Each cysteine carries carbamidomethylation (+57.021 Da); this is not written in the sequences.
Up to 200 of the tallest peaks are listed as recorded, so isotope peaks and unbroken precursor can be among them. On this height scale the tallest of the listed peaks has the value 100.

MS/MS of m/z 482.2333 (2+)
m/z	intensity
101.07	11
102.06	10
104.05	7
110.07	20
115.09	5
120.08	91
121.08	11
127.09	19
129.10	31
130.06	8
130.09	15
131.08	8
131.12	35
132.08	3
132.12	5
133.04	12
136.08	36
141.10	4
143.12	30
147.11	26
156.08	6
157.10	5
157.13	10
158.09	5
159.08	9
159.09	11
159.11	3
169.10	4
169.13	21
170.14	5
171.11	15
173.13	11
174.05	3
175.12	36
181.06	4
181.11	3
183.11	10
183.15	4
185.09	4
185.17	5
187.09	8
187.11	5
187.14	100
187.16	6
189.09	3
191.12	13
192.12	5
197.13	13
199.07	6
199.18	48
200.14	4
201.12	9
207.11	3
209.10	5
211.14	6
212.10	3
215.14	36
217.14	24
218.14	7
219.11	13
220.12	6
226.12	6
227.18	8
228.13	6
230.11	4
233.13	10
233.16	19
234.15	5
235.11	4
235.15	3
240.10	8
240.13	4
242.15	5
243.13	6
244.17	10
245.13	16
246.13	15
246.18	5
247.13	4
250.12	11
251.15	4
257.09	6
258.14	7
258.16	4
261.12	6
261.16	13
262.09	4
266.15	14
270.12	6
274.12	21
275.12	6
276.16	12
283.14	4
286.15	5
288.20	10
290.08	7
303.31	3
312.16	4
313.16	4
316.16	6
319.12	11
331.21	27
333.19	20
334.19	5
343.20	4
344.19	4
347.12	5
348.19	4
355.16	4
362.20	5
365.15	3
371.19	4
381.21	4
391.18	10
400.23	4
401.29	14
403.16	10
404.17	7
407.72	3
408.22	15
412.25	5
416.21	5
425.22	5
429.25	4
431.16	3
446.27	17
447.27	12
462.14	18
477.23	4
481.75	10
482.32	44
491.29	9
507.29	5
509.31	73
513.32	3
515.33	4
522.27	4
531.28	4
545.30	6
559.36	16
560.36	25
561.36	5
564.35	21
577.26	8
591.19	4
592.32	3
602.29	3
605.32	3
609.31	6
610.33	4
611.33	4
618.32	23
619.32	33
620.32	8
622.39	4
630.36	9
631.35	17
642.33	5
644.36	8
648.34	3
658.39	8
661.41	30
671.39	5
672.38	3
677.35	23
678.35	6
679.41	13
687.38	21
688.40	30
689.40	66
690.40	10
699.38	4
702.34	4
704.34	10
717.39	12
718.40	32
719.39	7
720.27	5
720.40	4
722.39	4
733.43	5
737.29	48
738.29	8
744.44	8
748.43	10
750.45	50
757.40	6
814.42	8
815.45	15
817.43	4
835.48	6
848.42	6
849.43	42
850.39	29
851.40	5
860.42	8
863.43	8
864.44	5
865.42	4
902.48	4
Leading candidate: IICWDEK, 0.90
Modified residues: only the fixed ones
Monoisotopic mass: 962.4532 Da
Mass error: -1.1 ppm
Bond coverage: 5 of 6
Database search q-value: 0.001
Stretches of unproven order: none
Peak assignments:
* 102.06 = Imm-E
* 129.10 = y1-H2O+
* 130.09 = y1-NH3+
* 133.04 = Imm-C(cam)
* 147.11 = y1+
* 159.09 = Imm-W
* 199.18 = a2+
* 227.18 = b2+
* 258.14 = y2-H2O+
* 276.16 = y2+
* 391.18 = y3+
* 577.26 = y4+
* 720.27 = y5-NH3+
* 737.29 = y5+
* 738.29 = y5+ isotope
Probably co-isolated: LCELIGTR/2 at m/z 481.26, with y1+ 175.12, b2+ 274.12, y3+ 333.19, b3+ 403.16, y4+ 446.27, y5+ 559.36, y6+ 688.40, y7+ 848.42

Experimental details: Enzyme: trypsin. Fragmentation was done with HCD.